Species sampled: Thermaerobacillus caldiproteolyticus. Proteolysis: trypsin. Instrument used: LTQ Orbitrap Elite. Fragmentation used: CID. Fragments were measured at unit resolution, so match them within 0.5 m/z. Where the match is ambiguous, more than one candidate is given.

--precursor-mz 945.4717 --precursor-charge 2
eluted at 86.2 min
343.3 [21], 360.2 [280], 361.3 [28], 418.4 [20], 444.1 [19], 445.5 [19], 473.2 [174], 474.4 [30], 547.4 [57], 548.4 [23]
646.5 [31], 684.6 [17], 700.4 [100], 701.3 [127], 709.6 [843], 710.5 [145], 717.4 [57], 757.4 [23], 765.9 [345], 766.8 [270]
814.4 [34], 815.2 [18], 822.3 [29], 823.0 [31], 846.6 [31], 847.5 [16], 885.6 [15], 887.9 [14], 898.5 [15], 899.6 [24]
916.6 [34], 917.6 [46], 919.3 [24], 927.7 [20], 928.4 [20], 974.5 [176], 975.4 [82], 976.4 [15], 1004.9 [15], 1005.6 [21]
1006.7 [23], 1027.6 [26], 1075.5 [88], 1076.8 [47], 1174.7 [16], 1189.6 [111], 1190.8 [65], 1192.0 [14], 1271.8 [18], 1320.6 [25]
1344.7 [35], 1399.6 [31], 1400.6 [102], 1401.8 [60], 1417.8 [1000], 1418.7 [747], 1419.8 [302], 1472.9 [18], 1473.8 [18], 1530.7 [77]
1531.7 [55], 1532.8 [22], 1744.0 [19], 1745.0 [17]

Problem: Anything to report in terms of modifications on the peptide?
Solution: No, none to report.

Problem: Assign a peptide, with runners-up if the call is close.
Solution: DMILPMNTGAEAVETAVK
Confidence in the match: 0.99

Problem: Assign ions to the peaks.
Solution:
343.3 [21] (?), 360.2 [280] (b3), 361.3 [28] (b3 iso1), 418.4 [20] (y4), 444.1 [19] (?), 445.5 [19] (?), 473.2 [174] (b4), 474.4 [30] (b4 iso1), 547.4 [57] (y5), 548.4 [23] (y5 iso1)
646.5 [31] (y6), 684.6 [17] (?), 700.4 [100] (y7-NH3), 701.3 [127] (b6), 709.6 [843] (y14^2), 710.5 [145] (?), 717.4 [57] (y7), 757.4 [23] (?), 765.9 [345] (y15^2), 766.8 [270] (?)
814.4 [34] (?), 815.2 [18] (?), 822.3 [29] (y16^2), 823.0 [31] (?), 846.6 [31] (y8), 847.5 [16] (y8 iso1), 885.6 [15] (?), 887.9 [14] (?), 898.5 [15] (?), 899.6 [24] (?)
916.6 [34] (b8), 917.6 [46] (y9), 919.3 [24] (?), 927.7 [20] (?), 928.4 [20] (?), 974.5 [176] (y10), 975.4 [82] (y10 iso1), 976.4 [15] (?), 1004.9 [15] (?), 1005.6 [21] (?)
1006.7 [23] (?), 1027.6 [26] (b10-NH3), 1075.5 [88] (y11), 1076.8 [47] (?), 1174.7 [16] (?), 1189.6 [111] (y12), 1190.8 [65] (?), 1192.0 [14] (?), 1271.8 [18] (?), 1320.6 [25] (y13)
1344.7 [35] (?), 1399.6 [31] (y14-H2O), 1400.6 [102] (y14-NH3), 1401.8 [60] (y14-NH3 iso1), 1417.8 [1000] (y14), 1418.7 [747] (y14 iso1), 1419.8 [302] (?), 1472.9 [18] (?), 1473.8 [18] (?), 1530.7 [77] (y15)
1531.7 [55] (y15 iso1), 1532.8 [22] (?), 1744.0 [19] (?), 1745.0 [17] (?)

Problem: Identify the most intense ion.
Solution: The ion at m/z 1417.8 is y14, corresponding to the last 14 residues (PMNTGAEAVETAVK), charge 1+.

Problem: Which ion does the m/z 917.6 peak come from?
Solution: For m/z 917.6, the assignment is y9: the last 9 residues (AEAVETAVK), charge 1+.

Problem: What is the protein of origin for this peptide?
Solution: Ornithine aminotransferase (rocD, A0A7V9Z6H2), residues 98 to 115.

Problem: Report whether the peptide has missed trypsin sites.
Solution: Missed sites: 0.